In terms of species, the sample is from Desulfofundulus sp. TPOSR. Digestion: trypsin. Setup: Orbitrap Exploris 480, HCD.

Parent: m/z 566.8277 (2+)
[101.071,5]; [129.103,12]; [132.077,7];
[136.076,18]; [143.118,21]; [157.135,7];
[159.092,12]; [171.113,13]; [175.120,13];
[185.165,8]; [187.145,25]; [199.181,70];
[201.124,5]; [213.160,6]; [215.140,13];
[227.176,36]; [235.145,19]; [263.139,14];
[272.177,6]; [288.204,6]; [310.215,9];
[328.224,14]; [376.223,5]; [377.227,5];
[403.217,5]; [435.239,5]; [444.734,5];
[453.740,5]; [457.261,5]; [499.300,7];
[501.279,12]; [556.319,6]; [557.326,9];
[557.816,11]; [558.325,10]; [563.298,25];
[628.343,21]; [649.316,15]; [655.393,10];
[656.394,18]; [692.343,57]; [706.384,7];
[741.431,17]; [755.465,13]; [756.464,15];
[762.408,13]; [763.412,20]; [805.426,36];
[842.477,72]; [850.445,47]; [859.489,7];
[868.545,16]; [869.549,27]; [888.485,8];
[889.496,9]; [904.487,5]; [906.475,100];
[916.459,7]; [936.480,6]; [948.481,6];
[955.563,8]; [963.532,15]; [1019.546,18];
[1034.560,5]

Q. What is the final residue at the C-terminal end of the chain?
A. Arginine, i.e. R.

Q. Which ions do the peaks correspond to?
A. 175.120 y1, 288.204 y2, 435.239 y3, 563.298 y4, 692.343 y5, 805.426 y6, 403.217 y6^2+, 906.475 y7, 453.740 y7^2+, 227.176 b2, 328.224 b3, 499.300 y4-64, 628.343 y5-64, 741.431 y6-64, 842.477 y7-64, 444.734 y7-18^2+, 955.563 y8-64, 501.279 y8-18^2+, 310.215 b3-18, 199.181 a2, 557.816 prec-18^2+, 187.145 LT-28 internal, 215.140 LT internal, 101.071 immonium Q

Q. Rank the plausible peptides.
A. ILTLEQM[Oxidation]LR
Confidence in the match: very strong, 99%
Runners-up: -
Another precursor seems to contribute: VAISGGFVEVR (2+), giving 171.113 b2, 763.412 y7, 850.445 y8, 963.532 y9, 1034.560 y10